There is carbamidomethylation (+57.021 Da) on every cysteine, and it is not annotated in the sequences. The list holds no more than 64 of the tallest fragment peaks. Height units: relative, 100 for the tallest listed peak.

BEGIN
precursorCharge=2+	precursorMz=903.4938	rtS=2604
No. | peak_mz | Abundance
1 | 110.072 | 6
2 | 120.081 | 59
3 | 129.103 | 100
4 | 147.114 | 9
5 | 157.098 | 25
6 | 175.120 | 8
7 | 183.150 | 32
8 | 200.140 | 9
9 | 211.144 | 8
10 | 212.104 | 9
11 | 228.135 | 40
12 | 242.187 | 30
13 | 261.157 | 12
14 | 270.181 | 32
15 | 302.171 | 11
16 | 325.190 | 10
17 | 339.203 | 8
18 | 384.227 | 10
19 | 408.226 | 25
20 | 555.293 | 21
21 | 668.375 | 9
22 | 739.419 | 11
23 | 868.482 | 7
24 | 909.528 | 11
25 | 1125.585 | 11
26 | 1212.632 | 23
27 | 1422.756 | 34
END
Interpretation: GVINPLSSEAVALFFNK (very strong)
PTMs: none
Formula: C84H132N20O24
Monoisotopic mass: 1804.9723 Da
Precursor mass error: +0.4 ppm
Intensity explained: 93%
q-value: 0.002
Protein: Scleritin (I1VRM5)
Location: 40-56
Peptide ends: one end was not made by the enzyme
Order taken from the database: G1-V2, P5-L6, S8-E9, A10-V11
Explained peaks: 120.081 imm. F; 129.103 a2; 147.114 y1; 157.098 b2; 183.150 PL-CO internal; 200.140 IN-CO internal; 211.144 PL internal; 212.104 NP internal; 228.135 IN internal; 242.187 a3; 261.157 y2; 270.181 b3; 325.190 INP internal; 384.227 b4; 408.226 y3; 555.293 y4; 668.375 y5; 739.419 y6; 909.528 y8; 1125.585 y10; 1212.632 y11; 1422.756 y13

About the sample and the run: Species sampled: Corallium rubrum. Hypochlorite-cleaned biominerals decalcified in 4% acetic acid; soluble and insoluble matrices separated, short SDS-PAGE single band, in-gel trypsin digestion; nanoLC C18 40 min gradient, Q Exactive HF, positive DDA top10 HCD. Conditions of this sample: material: sclerites; extract: insoluble organic matrix (acetic acid insoluble); setting: aquarium-cultured colonies, 18 °C seawater. Digestion: trypsin. Which instrument? Q Exactive HF.